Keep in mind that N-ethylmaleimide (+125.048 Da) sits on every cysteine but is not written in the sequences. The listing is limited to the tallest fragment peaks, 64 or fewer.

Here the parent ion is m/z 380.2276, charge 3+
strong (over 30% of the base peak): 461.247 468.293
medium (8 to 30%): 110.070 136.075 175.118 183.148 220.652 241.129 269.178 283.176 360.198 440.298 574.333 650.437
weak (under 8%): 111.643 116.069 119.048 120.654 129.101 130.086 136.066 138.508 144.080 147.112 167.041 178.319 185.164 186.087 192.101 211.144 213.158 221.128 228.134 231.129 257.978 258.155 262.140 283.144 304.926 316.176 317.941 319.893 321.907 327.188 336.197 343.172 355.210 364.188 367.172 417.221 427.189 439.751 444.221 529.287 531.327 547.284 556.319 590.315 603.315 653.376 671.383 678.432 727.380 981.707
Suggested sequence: TRPIPITGQR (prob. 0.99)
PTMs: none; Monoisotopic mass: 1137.6618 Da; Error: -0.8 ppm; Bonds covered: 7 of 9; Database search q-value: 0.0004; Stretches of unproven order: T1-R2, G8-Q9
What each peak is: y1 (175.12); y3 (360.20); y4 (461.25); y4^2+ (231.13); y5 (574.33); y6 (671.38); y6^2+ (336.20); b2 (258.16); b3 (355.21); b4 (468.29); b5^2+ (283.18); b6 (678.43); y3-NH3 (343.17); y4-NH3 (444.22); y5-H2O (556.32); y6-H2O (653.38); y6-H2O^2+ (327.19); b2-NH3 (241.13); a4 (440.30); a6 (650.44); int(PI-CO) (183.15); int(GQ) (186.09); int(PI) (211.14)

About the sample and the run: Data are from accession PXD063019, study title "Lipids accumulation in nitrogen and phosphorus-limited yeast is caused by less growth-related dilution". Organisms in this study: Yarrowia lipolytica and Rhodotorula toruloides. Recorded for this sample: strain: IFO0880; material: cells; method: label-free data-dependent acquisition, Orbitrap Fusion Lumos. Protease: trypsin. Spectra were acquired by HCD fragmentation.